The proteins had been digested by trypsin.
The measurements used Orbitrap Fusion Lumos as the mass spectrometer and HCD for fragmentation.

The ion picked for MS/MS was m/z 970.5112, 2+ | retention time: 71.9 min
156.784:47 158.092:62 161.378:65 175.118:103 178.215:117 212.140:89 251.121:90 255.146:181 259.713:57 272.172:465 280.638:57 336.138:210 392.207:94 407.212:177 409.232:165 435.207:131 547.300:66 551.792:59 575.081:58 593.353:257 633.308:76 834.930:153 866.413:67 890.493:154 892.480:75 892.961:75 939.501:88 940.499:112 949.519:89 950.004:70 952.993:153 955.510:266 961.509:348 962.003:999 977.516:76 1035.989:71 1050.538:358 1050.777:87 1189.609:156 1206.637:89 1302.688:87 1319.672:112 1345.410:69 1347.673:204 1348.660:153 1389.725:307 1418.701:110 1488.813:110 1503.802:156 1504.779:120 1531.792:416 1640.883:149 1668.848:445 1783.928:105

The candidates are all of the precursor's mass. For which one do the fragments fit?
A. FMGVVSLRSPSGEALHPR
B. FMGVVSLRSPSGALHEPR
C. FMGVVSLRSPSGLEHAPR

FMGVVSLRSPSGEALHPR, choice A.

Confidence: secure, 99%
Peak identities: 962.003 is p-NH3²⁺, 272.172 is y2, 1668.848 is b16, 1531.792 is b15, 1050.538 is y10, 961.509 is p-H2O²⁺, 1389.725 is y13-NH3, 593.353 is y5, 336.138 is b3, 1347.673 is b13, 255.146 is y2-NH3, 407.212 is a4, 409.232 is y3, 1189.609 is y11-NH3, 1503.802 is a15, 890.493 is b8, 834.930 is b16²⁺, 435.207 is b4, 1319.672 is a13, 1418.701 is b14, 175.118 is y1, 392.207 is y3-NH3, 251.121 is a2, 1206.637 is y11, 1302.688 is y12-NH3, 977.516 is b9, 158.092 is y1-NH3